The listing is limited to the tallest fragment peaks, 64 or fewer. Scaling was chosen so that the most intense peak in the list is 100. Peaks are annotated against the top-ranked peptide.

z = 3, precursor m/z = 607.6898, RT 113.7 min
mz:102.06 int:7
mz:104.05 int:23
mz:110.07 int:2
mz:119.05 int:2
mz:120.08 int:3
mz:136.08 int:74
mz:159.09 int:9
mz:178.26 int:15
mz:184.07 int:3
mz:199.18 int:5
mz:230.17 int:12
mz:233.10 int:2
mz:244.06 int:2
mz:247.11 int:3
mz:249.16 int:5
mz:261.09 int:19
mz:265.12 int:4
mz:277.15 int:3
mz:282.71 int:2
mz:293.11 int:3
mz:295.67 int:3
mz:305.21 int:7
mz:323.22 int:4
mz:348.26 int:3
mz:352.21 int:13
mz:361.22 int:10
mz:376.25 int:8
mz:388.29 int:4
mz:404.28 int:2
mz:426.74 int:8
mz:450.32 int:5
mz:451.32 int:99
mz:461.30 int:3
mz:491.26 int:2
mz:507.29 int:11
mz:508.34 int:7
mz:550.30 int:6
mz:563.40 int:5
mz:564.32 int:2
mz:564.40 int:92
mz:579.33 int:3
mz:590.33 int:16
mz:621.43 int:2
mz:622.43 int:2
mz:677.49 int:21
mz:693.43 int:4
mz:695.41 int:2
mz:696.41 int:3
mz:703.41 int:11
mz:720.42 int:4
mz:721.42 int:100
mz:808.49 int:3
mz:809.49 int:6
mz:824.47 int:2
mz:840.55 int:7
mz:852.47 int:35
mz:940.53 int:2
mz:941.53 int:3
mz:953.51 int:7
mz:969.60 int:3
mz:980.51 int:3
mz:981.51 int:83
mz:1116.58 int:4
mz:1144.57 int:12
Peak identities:
721.42  b(4)
451.32  y(1)
564.40  y(2)
981.51  b(6)
136.08  Y immonium
852.47  b(5)
104.05  M immonium
677.49  y(3)
261.09  ME internal
590.33  b(3)-H2O
1144.57  b(7)
507.29  b(2)
703.41  b(4)-H2O
376.25  b(1)
305.21  whole tag
840.55  y(4)
102.06  E immonium
953.51  a(6)
249.16  YL-CO internal
693.43  a(4)
265.12  EY-CO internal
1116.58  a(7)
293.11  EY internal
277.15  YL internal
348.26  a(1)
969.60  y(5)
233.10  MT internal
824.47  a(5)
282.71  y(2)++
Likeliest peptide: [+304.2071]-AMTLMEYLIK[+304.2071]
Chance of being right: 99%
Mods: a TMTpro tag on the N-terminus and a TMTpro tag on K10 | Molecular formula: C71[13C]14H143N13[15N]4O21S2 | Calculated monoisotopic mass: 1820.0437 Da | Matched intensity: 81% | Bond coverage: 8 of 9 | From protein: Epsin-1 (Epn1, Q80VP1) | Location: 77-86 | Neutral mass: 1820.048 Da

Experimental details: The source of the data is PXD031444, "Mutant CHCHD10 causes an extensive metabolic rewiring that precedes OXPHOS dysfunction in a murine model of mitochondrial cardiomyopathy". Sampled organism(s): Mus musculus. The sample: material: heart. The digest was prepared with trypsin. Run on Orbitrap Fusion Lumos, fragmented with HCD.